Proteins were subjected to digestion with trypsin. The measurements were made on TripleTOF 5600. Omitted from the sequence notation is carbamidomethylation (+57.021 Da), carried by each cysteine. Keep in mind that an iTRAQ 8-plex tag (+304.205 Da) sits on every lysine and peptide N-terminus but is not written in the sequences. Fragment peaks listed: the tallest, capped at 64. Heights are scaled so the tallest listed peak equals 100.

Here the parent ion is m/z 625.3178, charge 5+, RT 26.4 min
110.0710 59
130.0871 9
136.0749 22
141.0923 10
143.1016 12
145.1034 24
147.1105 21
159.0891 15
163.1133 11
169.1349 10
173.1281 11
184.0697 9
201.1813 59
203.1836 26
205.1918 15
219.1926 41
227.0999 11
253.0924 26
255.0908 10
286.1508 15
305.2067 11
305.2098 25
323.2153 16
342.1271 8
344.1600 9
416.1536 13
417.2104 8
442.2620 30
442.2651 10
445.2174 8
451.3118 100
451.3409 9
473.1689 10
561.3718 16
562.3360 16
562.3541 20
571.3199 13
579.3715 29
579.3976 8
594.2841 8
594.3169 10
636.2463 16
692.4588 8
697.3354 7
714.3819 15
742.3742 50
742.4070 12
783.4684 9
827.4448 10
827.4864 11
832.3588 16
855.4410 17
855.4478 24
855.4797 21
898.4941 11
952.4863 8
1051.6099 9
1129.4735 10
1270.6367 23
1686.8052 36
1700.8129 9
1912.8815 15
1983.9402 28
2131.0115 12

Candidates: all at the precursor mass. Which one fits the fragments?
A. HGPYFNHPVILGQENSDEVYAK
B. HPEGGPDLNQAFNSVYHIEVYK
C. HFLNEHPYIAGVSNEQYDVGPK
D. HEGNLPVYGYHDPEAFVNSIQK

D: HEGNLPVYGYHDPEAFVNSIQK. A count of matched b and y ions gives 2 for A, 2 for B, 2 for C and 11 for D.

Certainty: 99%
Assignments: 110.0710 (immonium H) | 136.0749 (immonium Y) | 305.2098 (cleaved tag) | 342.1271 (int(DPE)) | 416.1536 (int(YHD)) | 417.2104 (int(PVYG)) | 442.2651 (b1) | 451.3118 (y1) | 562.3541 (y2-NH3) | 571.3199 (b2) | 579.3715 (y2) | 692.4588 (y3) | 714.3819 (a4) | 742.3742 (b4) | 855.4478 (b5) | 1686.8052 (b12) | 1912.8815 (b14) | 1983.9402 (b15) | 2131.0115 (b16)